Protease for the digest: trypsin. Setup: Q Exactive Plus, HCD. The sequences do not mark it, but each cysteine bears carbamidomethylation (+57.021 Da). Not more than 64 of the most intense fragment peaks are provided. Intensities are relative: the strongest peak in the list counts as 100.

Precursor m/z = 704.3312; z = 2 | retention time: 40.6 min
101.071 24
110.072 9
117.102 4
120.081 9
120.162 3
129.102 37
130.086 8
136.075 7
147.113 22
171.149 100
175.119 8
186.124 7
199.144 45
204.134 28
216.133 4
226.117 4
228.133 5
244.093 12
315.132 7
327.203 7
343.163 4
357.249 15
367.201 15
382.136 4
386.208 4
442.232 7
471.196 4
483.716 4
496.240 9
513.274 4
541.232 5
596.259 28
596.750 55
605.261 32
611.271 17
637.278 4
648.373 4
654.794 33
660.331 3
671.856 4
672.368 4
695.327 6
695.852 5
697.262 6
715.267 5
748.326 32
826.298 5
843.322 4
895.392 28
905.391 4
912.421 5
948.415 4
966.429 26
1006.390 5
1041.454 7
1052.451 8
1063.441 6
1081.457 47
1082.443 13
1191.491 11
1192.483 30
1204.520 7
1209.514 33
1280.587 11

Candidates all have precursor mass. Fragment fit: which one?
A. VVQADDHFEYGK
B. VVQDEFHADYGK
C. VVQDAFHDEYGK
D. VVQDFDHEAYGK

Result: C, VVQDAFHDEYGK.

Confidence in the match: secure
Fragment ions: 147.113 is y1, 204.134 is y2, 367.201 is y3, 496.240 is y4, 611.271 is y5, 748.326 is y6, 895.392 is y7, 966.429 is y8, 483.716 is y8^2+, 1081.457 is y9, 541.232 is y9^2+, 1209.514 is y10, 605.261 is y10^2+, 654.794 is y11^2+, 199.144 is b2, 327.203 is b3, 442.232 is b4, 660.331 is b6, 912.421 is b8, 1041.454 is b9, 1204.520 is b10, 129.102 is y1-18, 130.086 is y1-17, 186.124 is y2-18, 948.415 is y8-18, 1063.441 is y9-18, 1191.491 is y10-18, 1192.483 is y10-17, 596.259 is y10-18^2+, 596.750 is y10-17^2+, 171.149 is a2, 695.327 is precursor-18^2+, 228.133 is int VQ, 244.093 is int QD, 315.132 is int QDA, 343.163 is int VQD, 382.136 is int HDE, 471.196 is int DAFH, 101.071 is Imm-Q, 110.072 is Imm-H, 120.081 is Imm-F, 136.075 is Imm-Y